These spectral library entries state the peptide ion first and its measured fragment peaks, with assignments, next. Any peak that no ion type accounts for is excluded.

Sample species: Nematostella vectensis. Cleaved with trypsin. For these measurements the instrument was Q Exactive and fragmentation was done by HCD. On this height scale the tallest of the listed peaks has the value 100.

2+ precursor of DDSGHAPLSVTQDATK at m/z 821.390
{129.102, 14%} [y1-18]
{130.086, 7%} [y1-17]
{147.113, 8%} [y1]
{209.103, 16%} [internal HA]
{248.161, 14%} [y2]
{319.197, 12%} [y3]
{434.227, 9%} [y4]
{484.180, 44%} [a5]
{512.174, 68%} [b5]
{555.215, 33%} [a6]
{562.284, 8%} [y5]
{583.209, 80%} [b6]
{663.332, 27%} [y6]
{1059.567, 100%} [y10]
{1130.605, 16%} [y11]
Chance of being right: 99%

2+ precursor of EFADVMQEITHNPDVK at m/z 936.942
{129.102, 47%} [y1-18]
{130.086, 20%} [y1-17]
{147.113, 35%} [y1]
{187.072, 11%} [internal AD]
{228.170, 15%} [y2-18]
{246.181, 100%} [y2]
{249.123, 50%} [a2]
{259.108, 23%} [b2-18]
{277.118, 30%} [b2]
{286.138, 11%} [internal ADV]
{312.156, 11%} [internal PDV]
{330.144, 30%} [b3-18]
{334.139, 13%} [internal FAD]
{417.178, 18%} [internal ADVM]
{445.172, 64%} [b4-18]
{458.261, 76%} [y4]
{463.180, 43%} [b4]
{534.257, 20%} [a5]
{544.240, 28%} [b5-18]
{562.251, 32%} [b5]
{572.305, 41%} [y5]
{656.321, 24%} [y11^2+]
{693.290, 11%} [b6]
{705.857, 22%} [y12^2+]
{709.363, 31%} [y6]
{763.376, 11%} [y13^2+]
{798.887, 21%} [y14^2+]
{810.410, 55%} [y7]
{923.495, 33%} [y8]
{927.939, 31%} [prec-18^2+]
{950.387, 12%} [b8]
{1034.522, 10%} [y9-18]
{1052.538, 41%} [y9]
{1163.574, 26%} [y10-17]
{1180.594, 39%} [y10]
{1311.636, 72%} [y11]
{1410.701, 14%} [y12]
{1415.630, 22%} [b12]
{1596.780, 10%} [y14]
{1627.702, 22%} [b14]
Chance of being right: 99%

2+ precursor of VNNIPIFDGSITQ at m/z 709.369
{101.072, 4%} [Q immonium]
{120.081, 13%} [F immonium]
{130.050, 34%} [y1-17]
{147.076, 55%} [y1]
{183.113, 4%} [internal SI-18]
{183.149, 12%} [internal IP-28]
{186.124, 4%} [a2]
{187.144, 5%} [internal IT-28]
{197.092, 4%} [b2-17]
{200.139, 16%} [internal NI-28]
{201.123, 6%} [internal SI]
{211.144, 14%} [internal IP]
{214.119, 72%} [b2]
{215.139, 6%} [internal IT]
{228.134, 4%} [internal NI]
{229.093, 10%} [internal NN]
{230.113, 6%} [y2-18]
{231.097, 12%} [y2-17]
{248.124, 82%} [y2]
{300.167, 4%} [a3]
{311.135, 8%} [b3-17]
{328.161, 100%} [b3]
{342.176, 9%} [internal NNI]
{358.213, 8%} [internal PIF]
{413.252, 22%} [a4]
{441.246, 21%} [b4]
{473.240, 21%} [internal PIFD]
{530.261, 6%} [internal PIFDG]
{617.292, 12%} [internal PIFDGS]
{620.290, 4%} [y6]
{767.350, 6%} [y7]
{977.492, 20%} [y9]
Chance of being right: 99%